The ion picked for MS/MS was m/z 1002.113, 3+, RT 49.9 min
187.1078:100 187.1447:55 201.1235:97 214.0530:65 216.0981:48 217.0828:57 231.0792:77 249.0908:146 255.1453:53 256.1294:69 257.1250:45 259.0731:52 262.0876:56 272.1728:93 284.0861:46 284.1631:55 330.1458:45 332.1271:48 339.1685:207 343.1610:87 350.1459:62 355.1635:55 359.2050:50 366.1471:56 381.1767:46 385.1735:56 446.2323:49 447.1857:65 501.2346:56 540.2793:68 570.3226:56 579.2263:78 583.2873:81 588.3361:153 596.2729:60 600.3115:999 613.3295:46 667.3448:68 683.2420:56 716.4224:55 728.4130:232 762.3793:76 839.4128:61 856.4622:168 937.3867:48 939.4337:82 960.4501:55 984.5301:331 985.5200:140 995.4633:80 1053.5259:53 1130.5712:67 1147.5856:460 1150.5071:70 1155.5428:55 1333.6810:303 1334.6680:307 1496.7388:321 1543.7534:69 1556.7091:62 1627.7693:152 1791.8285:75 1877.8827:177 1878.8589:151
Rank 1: VTM[+15.9949]TC[+57.0215]SASSSVSYMYWYQQKPGSSPR
Confidence: confident
Elemental formula: C129H194N34O43S3
Theoretical neutral mass: 3003.3201 Da
Intensity explained: 60%
Backbone bonds with an ion: 13 of 25
Residues the ladder does not order: V1-T2, M3-V11, S12-Y13, P21-G22, P25-R26
What each peak is:
m/z 272.1728: y2
m/z 359.2050: y3
m/z 446.2323: y4
m/z 600.3115: y6
m/z 728.4130: y7
m/z 856.4622: y8
m/z 984.5301: y9
m/z 1147.5856: y10
m/z 1333.6810: y11
m/z 667.3448: y11^2
m/z 1496.7388: y12
m/z 1627.7693: y13
m/z 1877.8827: y15
m/z 939.4337: y15^2
m/z 201.1235: b2
m/z 255.1453: y2-NH3
m/z 583.2873: y6-NH3
m/z 1130.5712: y10-NH3
m/z 284.1631: b3-CH4SO
m/z 330.1458: b3-H2O
m/z 1150.5071: b12-CH4SO
m/z 187.1078: int. SV
m/z 231.0792: int. TM[+15.9949]-H2O
m/z 249.0908: int. TM[+15.9949]
m/z 257.1250: int. QQ
m/z 262.0876: int. TC[+57.0215]

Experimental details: The peptides come from proteins digested with trypsin. The peptide ions were fragmented by HCD; the mass spectrometer was Q Exactive.